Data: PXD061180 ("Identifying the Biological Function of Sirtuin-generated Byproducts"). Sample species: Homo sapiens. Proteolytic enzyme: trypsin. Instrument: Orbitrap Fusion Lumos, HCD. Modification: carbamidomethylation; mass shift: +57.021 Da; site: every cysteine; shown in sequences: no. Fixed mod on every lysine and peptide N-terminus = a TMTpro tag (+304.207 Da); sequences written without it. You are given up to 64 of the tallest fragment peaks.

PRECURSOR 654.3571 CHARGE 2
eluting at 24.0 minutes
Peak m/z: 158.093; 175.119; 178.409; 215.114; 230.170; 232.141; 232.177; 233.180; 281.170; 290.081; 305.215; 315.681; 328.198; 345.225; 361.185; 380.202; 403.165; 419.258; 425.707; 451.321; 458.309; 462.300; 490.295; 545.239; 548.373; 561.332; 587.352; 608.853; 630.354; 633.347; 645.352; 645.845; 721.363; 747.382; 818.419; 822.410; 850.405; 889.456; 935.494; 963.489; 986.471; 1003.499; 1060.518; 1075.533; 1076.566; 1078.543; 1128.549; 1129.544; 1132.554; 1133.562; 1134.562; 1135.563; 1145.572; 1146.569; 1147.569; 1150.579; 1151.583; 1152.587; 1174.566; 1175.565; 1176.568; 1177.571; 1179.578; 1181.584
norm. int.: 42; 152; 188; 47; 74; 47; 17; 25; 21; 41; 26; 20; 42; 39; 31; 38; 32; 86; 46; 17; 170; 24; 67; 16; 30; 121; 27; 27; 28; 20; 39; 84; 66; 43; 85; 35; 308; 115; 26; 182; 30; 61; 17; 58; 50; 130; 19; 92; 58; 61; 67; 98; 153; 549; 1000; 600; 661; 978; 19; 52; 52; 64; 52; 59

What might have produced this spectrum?
NAACELLGR - confident, 99%

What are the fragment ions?
175.119 (y1); 232.141 (y2); 345.225 (y3); 458.309 (y4); 587.352 (y5); 747.382 (y6); 818.419 (y7); 889.456 (y8); 419.258 (b1); 490.295 (b2); 561.332 (b3); 721.363 (b4); 850.405 (b5); 963.489 (b6); 1076.566 (b7); 158.093 (y1-NH3); 215.114 (y2-NH3); 328.198 (y3-NH3); 462.300 (a2); 822.410 (a5); 935.494 (a6); 645.352 (parent-H2O²⁺); 645.845 (parent-NH3²⁺); 403.165 (CEL internal); 305.215 (whole tag)

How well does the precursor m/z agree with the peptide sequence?
The calculated m/z comes out at 654.3567, for an error of +0.6 ppm.

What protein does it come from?
Adenine phosphoribosyltransferase (APRT, P07741), residues 137 to 145.

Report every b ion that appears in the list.
b1, b2, b3, b4, b5, b6 and b7.